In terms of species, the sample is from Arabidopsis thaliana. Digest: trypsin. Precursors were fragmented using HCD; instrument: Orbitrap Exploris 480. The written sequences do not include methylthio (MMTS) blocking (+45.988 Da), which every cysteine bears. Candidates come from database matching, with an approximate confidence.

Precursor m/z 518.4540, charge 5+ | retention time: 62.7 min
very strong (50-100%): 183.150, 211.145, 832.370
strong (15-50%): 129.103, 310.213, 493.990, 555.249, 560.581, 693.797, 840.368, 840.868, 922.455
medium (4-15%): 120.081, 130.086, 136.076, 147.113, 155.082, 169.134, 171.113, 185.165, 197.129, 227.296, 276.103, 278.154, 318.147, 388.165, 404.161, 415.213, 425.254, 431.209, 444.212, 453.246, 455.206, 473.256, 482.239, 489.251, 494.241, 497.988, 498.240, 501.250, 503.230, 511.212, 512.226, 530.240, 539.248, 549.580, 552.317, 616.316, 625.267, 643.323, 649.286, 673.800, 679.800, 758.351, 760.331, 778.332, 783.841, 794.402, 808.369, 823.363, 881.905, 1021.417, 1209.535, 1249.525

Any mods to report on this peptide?
Yes, specifically oxidation on M2.

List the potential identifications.
IM(ox)GAAGVPLVPGYHGHEQDIDHMK
Estimated confidence: 0.98

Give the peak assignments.
129.103 [y1-H2O]; 130.086 [y1-NH3]; 136.076 [imm(Y)]; 147.113 [y1]; 197.129 [b2-CH4SO]; 276.103 [internal M(ox)GA]; 278.154 [y2]; 310.213 [internal VPL]; 318.147 [b3]; 415.213 [y3]; 453.246 [b6-CH4SO]; 455.206 [internal PGYH]; 512.226 [y4-H2O]; 530.240 [y4]; 552.317 [b7-CH4SO]; 555.249 [y14+++]; 616.316 [b7]; 643.323 [y5]; 649.286 [internal PGYHGH]; 673.800 [y11++]; 758.351 [y6]; 783.841 [y13++]; 823.363 [y14-H2O++]; 832.370 [y14++]; 881.905 [y15++]; 1209.535 [y10]

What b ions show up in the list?
b3 and b7.

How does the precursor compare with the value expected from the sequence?
Against the calculated m/z of 518.4535, the error is +0.9 ppm.

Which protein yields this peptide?
Methylcrotonoyl-CoA carboxylase subunit alpha, mitochondrial (MCCA, Q42523), residues 158 to 181 (other genes whose proteins hold it: 2).